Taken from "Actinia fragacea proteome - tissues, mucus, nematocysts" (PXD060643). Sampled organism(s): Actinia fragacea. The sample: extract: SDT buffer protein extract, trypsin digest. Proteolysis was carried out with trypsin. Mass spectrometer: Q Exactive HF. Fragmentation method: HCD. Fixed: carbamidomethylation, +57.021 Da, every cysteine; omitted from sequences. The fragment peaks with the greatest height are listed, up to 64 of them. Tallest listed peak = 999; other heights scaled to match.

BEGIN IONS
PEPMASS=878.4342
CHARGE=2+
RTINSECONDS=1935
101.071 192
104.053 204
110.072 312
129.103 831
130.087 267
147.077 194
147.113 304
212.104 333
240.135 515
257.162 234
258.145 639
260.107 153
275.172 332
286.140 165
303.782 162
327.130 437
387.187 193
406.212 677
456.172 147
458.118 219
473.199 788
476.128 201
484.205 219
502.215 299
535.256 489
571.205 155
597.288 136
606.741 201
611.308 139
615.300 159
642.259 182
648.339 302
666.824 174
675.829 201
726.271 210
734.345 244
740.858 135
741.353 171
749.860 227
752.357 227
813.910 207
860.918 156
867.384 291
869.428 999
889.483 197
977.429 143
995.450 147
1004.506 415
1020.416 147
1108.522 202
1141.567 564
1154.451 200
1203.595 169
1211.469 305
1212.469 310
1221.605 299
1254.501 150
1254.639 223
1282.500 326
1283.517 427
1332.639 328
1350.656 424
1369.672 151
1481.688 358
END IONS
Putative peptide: EKEDLHDQLLEMQK (almost certain, 99%)
Elemental formula: C74H122N20O27S
Mass error: +1.7 ppm
Matched intensity: 71%
Cleavages seen: 13 of 13
Protein: Major antigen-like (LOC116302482, A0A6P8ILJ0)
Location: 615-628
Precursor neutral mass: 1754.854 Da
Marked peaks: 869.428 -> precursor-H2O++, 129.103 -> y(1)-H2O, 406.212 -> y(3), 258.145 -> b(2), 1141.567 -> y(9), 240.135 -> b(2)-H2O, 535.256 -> y(4), 1350.656 -> b(11), 1004.506 -> y(8), 1481.688 -> b(12), 275.172 -> y(2), 1332.639 -> b(11)-H2O, 110.072 -> imm(H), 147.113 -> y(1), 648.339 -> y(5), 502.215 -> b(4), 1221.605 -> b(10), 867.384 -> b(7), 130.087 -> y(1)-NH3, 734.345 -> b(6)-H2O, 257.162 -> y(2)-H2O, 749.860 -> y(12)++, 752.357 -> b(6), 1254.639 -> y(10), 484.205 -> b(4)-H2O, 813.910 -> y(13)++, 104.053 -> imm(M), 1108.522 -> b(9), 675.829 -> b(11)++, 889.483 -> y(7), 387.187 -> b(3), 101.071 -> imm(Q), 666.824 -> b(11)-H2O++, 741.353 -> b(12)++, 1203.595 -> b(10)-H2O, 615.300 -> b(5), 260.107 -> internal MQ, 1369.672 -> y(11), 995.450 -> b(8), 977.429 -> b(8)-H2O, 611.308 -> b(10)++, 597.288 -> b(5)-H2O, 740.858 -> y(12)-H2O++